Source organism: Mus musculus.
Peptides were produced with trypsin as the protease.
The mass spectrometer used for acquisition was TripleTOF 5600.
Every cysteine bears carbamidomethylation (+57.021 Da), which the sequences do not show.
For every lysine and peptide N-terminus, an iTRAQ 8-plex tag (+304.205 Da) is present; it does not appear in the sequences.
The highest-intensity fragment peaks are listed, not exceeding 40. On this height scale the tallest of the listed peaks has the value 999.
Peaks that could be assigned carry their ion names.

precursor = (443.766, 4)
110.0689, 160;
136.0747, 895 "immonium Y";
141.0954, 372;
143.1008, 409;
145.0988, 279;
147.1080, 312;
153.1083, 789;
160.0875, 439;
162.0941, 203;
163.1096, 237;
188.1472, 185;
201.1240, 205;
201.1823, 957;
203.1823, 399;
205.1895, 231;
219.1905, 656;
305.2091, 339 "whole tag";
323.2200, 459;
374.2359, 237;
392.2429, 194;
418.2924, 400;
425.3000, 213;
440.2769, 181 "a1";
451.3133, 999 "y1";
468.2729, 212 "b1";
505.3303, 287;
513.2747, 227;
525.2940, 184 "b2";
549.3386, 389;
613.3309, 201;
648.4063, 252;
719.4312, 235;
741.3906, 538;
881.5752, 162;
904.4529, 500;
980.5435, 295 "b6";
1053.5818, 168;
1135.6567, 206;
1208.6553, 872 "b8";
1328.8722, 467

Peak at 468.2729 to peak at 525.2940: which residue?
The distance between the peaks is 57.0211, which fits the residue mass of glycine (G), 57.0215.

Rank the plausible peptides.
YGAIRDIDLK (prob. 99%)

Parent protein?
Serine/arginine-rich splicing factor 1 (Srsf1, Q6PDM2), residues 39 to 48.